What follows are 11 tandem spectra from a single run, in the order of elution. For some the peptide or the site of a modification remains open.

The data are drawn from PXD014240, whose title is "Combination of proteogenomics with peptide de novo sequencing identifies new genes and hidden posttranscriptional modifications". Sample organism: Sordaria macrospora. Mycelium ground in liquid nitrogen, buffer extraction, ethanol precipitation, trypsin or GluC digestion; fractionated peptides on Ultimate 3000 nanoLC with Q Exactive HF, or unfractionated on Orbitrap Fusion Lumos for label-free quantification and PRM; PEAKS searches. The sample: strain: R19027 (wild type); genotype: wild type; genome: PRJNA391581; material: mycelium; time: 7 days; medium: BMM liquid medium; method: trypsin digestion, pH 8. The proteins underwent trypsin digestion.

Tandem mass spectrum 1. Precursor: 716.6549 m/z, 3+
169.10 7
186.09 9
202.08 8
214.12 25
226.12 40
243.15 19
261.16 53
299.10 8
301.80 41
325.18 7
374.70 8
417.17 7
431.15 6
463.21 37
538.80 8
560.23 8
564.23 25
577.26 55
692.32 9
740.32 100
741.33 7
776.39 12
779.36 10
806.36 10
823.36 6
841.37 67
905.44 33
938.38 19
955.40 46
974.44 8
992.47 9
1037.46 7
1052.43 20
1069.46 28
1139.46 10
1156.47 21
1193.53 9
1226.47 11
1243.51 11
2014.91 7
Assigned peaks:
ion	m/z
internal SN	202.08
b2+	214.12
y2-H2O+	243.15
y2+	261.16
b3-NH3+	325.18
internal SNNT	417.17
internal NSDN	431.15
y4+	463.21
y5-NH3+	560.23
internal PSSYE	564.23
y5+	577.26
y6+	740.32
b7+	776.39
y7-H2O+	823.36
y7+	841.37
b8+	905.44
y8-NH3+	938.38
y8+	955.40
b9+	992.47
y9-NH3+	1052.43
y9+	1069.46
y10-NH3+	1139.46
b11+	1193.53
y11+	1243.51
Candidate peptides:
  VNKPSSYESSNNTYNSDNK - 99%

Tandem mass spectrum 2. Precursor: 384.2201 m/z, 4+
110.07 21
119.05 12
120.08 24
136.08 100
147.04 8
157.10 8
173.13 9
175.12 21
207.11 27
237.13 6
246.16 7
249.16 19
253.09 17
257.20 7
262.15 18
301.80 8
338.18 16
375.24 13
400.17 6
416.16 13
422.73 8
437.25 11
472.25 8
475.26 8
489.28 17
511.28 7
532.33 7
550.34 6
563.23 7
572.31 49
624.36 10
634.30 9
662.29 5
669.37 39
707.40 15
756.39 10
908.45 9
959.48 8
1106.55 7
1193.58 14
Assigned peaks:
ion	m/z
a2+	173.13
y1+	175.12
b3+	338.18
b4+	437.25
y4+	475.26
b5-H2O+	532.33
b5+	550.34
y5+	572.31
y6+	669.37
Candidate peptides:
  SLHVLQVSPPGKDR isolated at M+1 - 99%

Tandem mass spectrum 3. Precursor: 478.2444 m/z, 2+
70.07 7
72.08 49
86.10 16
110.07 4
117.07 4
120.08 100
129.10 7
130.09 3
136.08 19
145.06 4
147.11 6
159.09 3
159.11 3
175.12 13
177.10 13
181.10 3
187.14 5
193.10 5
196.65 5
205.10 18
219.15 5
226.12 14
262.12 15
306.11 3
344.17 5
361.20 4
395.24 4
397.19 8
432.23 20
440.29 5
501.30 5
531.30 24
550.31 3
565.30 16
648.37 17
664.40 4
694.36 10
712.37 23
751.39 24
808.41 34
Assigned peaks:
ion	m/z
V immonium	72.08
F immonium	120.08
Y immonium	136.08
W immonium	159.09
y1+	175.12
a2+	177.10
b2+	205.10
b3+	262.12
y2-NH3+	344.17
y2+	361.20
y3+	432.23
y4+	531.30
y5+	694.36
y6+	751.39
y7+	808.41
Candidate peptides:
  FGGYVAWR - 99%

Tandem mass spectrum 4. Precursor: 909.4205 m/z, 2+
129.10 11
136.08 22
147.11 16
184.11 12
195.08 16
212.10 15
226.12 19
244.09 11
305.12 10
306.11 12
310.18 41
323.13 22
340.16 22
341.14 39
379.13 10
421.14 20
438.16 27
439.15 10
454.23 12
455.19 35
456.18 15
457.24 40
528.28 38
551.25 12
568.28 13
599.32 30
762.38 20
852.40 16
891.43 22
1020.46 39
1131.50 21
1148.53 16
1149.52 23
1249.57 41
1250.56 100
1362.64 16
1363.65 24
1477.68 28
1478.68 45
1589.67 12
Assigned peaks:
ion	m/z
y1-H2O+	129.10
Y immonium	136.08
y1+	147.11
a2+	184.11
b2-NH3+	195.08
b2+	212.10
internal PQ	226.12
internal QD	244.09
y2+	310.18
b3-NH3+	323.13
b3+	340.16
internal PQD	341.14
b4-NH3+	438.16
internal PQDI	454.23
b4+	455.19
y3+	457.24
y4+	528.28
b5-NH3+	551.25
b5+	568.28
y5+	599.32
y6+	762.38
y7+	891.43
y8+	1020.46
y9-NH3+	1131.50
y9+	1148.53
y10+	1249.57
y11+	1362.64
y11+ M+1	1363.65
y12+	1477.68
y12+ M+1	1478.68
Candidate peptides:
  NPQDITQEEYAAFYK isolated at M+1 - 90%

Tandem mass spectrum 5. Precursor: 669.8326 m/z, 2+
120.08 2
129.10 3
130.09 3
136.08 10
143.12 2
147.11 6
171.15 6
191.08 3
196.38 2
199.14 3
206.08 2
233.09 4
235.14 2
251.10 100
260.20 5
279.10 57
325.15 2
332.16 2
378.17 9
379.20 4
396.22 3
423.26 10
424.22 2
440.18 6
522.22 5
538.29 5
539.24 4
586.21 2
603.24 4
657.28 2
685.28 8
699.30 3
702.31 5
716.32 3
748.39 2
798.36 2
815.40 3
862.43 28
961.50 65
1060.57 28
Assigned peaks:
ion	m/z
y1-H2O+	129.10
y1-NH3+	130.09
Y immonium	136.08
y1+	147.11
internal VV-CO	171.15
internal VV	199.14
a2+	251.10
y2+	260.20
b2+	279.10
internal NN(-nh3)I	325.15
b3+	378.17
y3+	423.26
internal VNN(-nh3)I	424.22
internal NN(-nh3)ID	440.18
y4+	538.29
y6+	748.39
y7+	862.43
y8+	961.50
y9+	1060.57
Candidate peptides:
  DYVVNN(-nh3)IDYLK - 55%
  DYVVN(-nh3)NIDYLK - 20%
  none of these - 25%
Same sequence; the site is what is uncertain.

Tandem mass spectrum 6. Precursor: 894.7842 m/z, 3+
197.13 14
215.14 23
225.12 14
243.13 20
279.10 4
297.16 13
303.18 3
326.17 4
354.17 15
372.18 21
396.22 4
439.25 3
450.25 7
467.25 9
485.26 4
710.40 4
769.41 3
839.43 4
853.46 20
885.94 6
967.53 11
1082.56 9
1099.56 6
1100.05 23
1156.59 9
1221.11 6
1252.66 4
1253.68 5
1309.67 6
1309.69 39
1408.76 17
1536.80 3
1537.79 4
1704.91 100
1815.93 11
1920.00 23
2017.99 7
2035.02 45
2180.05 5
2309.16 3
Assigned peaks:
ion	m/z
a2+	215.14
b2-H2O+	225.12
b2+	243.13
internal YD	279.10
internal QPA	297.16
y3+	303.18
b3-H2O+	354.17
b3+	372.18
internal PAQV	396.22
y4+	450.25
b4-H2O+	467.25
b4+	485.26
y6+	710.40
y7+	839.43
y8+	967.53
y9+	1082.56
y20++	1099.56
y11+	1252.66
y12+	1309.69
y13+	1408.76
y14+	1536.80
y14+ M+1	1537.79
y16+	1704.91
y17-NH3+	1815.93
y18+	1920.00
y19-NH3+	2017.99
y19+	2035.02
y20-H2O+	2180.05
Candidate peptides:
  ELELYDSQPAQVGGIDKEFIFAGR - 99%

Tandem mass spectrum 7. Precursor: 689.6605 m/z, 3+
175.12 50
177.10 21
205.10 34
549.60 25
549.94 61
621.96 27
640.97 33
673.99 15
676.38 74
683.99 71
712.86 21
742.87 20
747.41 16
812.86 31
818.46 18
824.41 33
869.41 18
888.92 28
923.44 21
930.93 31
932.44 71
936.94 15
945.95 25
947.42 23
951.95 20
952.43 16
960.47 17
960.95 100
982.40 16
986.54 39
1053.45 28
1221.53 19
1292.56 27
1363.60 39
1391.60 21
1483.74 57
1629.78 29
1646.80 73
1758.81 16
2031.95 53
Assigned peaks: no ion series assigned
Candidate peptides: unidentified

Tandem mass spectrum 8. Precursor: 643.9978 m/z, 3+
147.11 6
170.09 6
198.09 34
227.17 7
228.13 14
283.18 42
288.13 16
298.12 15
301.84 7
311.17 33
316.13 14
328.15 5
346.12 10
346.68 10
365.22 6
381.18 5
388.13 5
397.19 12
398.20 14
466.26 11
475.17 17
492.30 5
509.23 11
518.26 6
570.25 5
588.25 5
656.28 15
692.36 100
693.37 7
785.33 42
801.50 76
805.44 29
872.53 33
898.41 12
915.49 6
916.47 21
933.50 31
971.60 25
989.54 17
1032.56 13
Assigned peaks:
ion	m/z
y1+	147.11
a2+	170.09
b2+	198.09
internal VQ	228.13
a3+	283.18
b3+	311.17
internal PET	328.15
internal SEE	346.12
y6++	346.68
y3+	365.22
b4-NH3+	381.18
internal EEE	388.13
b4+	398.20
y4+	466.26
internal SEEE	475.17
b5-H2O+	509.23
b6+	656.28
y6+	692.36
y12-H2O++	693.37
b7+	785.33
y7+	805.44
b8+	898.41
y8-H2O+	915.49
y8+	933.50
Candidate peptides:
  (+26)-NGISEEELVQLPETAFK - 90%

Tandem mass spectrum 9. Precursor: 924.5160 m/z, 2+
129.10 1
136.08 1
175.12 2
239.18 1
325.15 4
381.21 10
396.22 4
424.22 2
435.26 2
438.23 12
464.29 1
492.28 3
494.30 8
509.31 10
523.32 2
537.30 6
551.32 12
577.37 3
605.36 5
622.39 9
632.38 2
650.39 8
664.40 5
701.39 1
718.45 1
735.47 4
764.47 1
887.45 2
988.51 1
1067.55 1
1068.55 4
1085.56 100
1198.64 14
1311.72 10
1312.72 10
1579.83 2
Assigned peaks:
ion	m/z
y1+	175.12
internal D(-h2o)GIL	381.21
a5+	396.22
b5+	424.22
a6+	509.31
b6+	537.30
a7+	622.39
b7-H2O+	632.38
b7+	650.39
y6+	701.39
y8+	887.45
y9+	988.51
y10-H2O+	1067.55
y10-NH3+	1068.55
y10+	1085.56
y11+	1198.64
y12+	1311.72
y12+ M+1	1312.72
Candidate peptides:
  IGVD(-h2o)GILIPTGEVLANER - 30%
  none of these - 70%

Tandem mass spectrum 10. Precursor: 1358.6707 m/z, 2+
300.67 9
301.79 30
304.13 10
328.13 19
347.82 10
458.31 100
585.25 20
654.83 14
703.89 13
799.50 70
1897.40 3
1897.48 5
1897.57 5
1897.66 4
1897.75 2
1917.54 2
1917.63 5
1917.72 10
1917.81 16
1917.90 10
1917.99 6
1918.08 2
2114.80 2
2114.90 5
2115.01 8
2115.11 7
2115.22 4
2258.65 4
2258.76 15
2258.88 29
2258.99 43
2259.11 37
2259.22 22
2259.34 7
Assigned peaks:
ion	m/z
b3+	328.13
y4+	458.31
b5+	585.25
y7+	799.50
b18+	1917.81
y20-NH3+	2115.11
b21+	2258.99
Candidate peptides:
  C(pyrocam)LAAWPAAASITDDRYGDIIDIAVR - 40%
  none of these - 60%

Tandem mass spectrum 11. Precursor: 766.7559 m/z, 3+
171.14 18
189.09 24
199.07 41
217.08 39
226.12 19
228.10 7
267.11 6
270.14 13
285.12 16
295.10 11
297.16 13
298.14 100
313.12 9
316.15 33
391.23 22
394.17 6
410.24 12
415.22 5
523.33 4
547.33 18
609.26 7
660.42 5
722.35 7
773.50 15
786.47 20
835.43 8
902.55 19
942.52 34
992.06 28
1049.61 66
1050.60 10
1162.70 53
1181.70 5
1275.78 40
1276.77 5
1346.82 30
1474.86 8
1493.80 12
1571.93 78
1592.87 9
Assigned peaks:
ion	m/z
a2+	189.09
b2-H2O+	199.07
b2+	217.08
internal PQ	226.12
internal PQA	297.16
b3-H2O+	298.14
internal GD(-h2o)GT	313.12
b3+	316.15
y3+	391.23
internal PQAL	410.24
b4+	415.22
internal PQALI	523.33
y4+	547.33
y5+	660.42
y6+	773.50
y13++	786.47
y7+	902.55
y17++	942.52
y18++	992.06
y8+	1049.61
y9+	1162.70
y10+	1275.78
y11+	1346.82
y13+	1571.93
Candidate peptides:
  DTVVGD(-h2o)GTPQALIFELLRPFK - 75%
  DTVVGDGT(-h2o)PQALIFELLRPFK - 15%
  none of these - 10%
Same sequence; the site is what is uncertain.